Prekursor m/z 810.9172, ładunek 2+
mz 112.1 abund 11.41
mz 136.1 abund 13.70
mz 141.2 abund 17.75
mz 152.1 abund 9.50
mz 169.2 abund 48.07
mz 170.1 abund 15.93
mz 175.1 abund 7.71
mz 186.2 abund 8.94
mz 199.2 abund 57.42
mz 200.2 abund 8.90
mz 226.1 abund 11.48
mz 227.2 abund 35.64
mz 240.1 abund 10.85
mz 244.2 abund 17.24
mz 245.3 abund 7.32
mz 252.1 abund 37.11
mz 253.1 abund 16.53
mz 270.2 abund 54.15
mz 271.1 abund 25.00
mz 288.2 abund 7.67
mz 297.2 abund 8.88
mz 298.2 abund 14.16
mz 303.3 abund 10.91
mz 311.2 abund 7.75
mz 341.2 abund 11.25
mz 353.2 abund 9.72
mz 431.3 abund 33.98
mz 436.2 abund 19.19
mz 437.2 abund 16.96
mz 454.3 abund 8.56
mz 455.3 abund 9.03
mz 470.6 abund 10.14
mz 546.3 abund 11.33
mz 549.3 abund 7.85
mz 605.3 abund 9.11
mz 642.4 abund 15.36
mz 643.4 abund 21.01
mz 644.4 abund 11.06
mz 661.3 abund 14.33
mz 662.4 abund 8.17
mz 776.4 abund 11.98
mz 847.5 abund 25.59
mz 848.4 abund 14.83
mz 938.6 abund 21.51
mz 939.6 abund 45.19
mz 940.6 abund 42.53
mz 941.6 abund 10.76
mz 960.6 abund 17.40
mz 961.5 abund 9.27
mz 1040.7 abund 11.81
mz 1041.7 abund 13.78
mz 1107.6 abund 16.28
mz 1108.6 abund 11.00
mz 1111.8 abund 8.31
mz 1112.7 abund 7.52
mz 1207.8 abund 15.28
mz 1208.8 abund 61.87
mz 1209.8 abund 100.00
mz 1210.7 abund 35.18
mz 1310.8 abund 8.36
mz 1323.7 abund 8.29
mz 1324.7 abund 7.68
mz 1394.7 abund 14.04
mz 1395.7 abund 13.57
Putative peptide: IIASEFLADDDQRK
Probability correct: 0.99
Elemental formula: C70H113N19O25 | Calculated monoisotopic mass: 1619.8155 Da | Precursor mass error: +2.7 ppm | Intensity explained: 33% | Protein's organism: Escherichia coli | Precursor neutral mass: 1619.820 Da
Annotated peaks:
a2 199.2
a3 270.2
b2 227.2
y3 431.3
y7 847.5
b6-H2O 643.4
y8 or b9 960.6
y9 1107.6
y7 iso1 848.4
y5 or b6 661.3
b3 298.2
y12 1394.7
y12 iso1 1395.7
y6 776.4
y4 546.3
b6-H2O iso1 644.4
y9 iso1 1108.6
y2 303.3
y11 1323.7
y11 iso1 1324.7

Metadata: The sample derives from Escherichia coli. Conditions of this sample: material: cell pellet; medium: Mueller-Hinton II broth; time: overnight culture. Protease used: trypsin. Instrument: Orbitrap Fusion Lumos (fragmentation by HCD). Fragment m/z values are accurate only to about 0.5.